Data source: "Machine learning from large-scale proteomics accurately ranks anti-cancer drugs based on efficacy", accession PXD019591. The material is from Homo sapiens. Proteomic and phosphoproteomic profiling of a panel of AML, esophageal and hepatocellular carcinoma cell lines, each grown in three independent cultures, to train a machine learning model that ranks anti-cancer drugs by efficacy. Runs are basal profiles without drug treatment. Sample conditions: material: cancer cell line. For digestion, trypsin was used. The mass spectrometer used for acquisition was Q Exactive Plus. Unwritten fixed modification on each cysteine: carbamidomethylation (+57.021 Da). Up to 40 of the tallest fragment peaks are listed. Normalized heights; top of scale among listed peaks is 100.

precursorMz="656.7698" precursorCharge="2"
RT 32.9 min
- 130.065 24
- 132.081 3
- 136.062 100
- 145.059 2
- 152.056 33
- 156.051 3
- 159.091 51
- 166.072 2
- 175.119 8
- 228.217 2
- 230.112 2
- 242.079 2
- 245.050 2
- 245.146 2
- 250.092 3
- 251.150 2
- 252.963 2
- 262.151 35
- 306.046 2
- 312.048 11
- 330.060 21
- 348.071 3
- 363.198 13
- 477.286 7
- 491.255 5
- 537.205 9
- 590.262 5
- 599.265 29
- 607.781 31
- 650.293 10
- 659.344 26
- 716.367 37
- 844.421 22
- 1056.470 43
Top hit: WS[+79.9663]DQGPAQTSR - confident, 99%
Calculated monoisotopic mass: 1311.5245 Da | Error: +0.4 ppm | Matched intensity: 42% | Cleavages seen: 7 of 10 | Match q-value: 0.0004 | From protein: 182 kDa tankyrase-1-binding protein (TNKS1BP1, Q9C0C2) | Protein positions: 1532-1542 | Precursor neutral mass: 1311.525 Da | Residues whose order the peaks leave open: W1-D3, P6-A7
Peaks accounted for:
- 130.065 24 ?
- 132.081 3 ?
- 136.062 100 ?
- 145.059 2 ?
- 152.056 33 ?
- 156.051 3 ?
- 159.091 51 imm(W)
- 166.072 2 ?
- 175.119 8 y1
- 228.217 2 ?
- 230.112 2 int. QT
- 242.079 2 ?
- 245.050 2 ?
- 245.146 2 ?
- 250.092 3 ?
- 251.150 2 ?
- 252.963 2 ?
- 262.151 35 y2
- 306.046 2 ?
- 312.048 11 ?
- 330.060 21 ?
- 348.071 3 ?
- 363.198 13 y3
- 477.286 7 ?
- 491.255 5 y4
- 537.205 9 ?
- 590.262 5 ?
- 599.265 29 ?
- 607.781 31 precursor-H3PO4++
- 650.293 10 ?
- 659.344 26 y6
- 716.367 37 y7
- 844.421 22 y8
- 1056.470 43 ?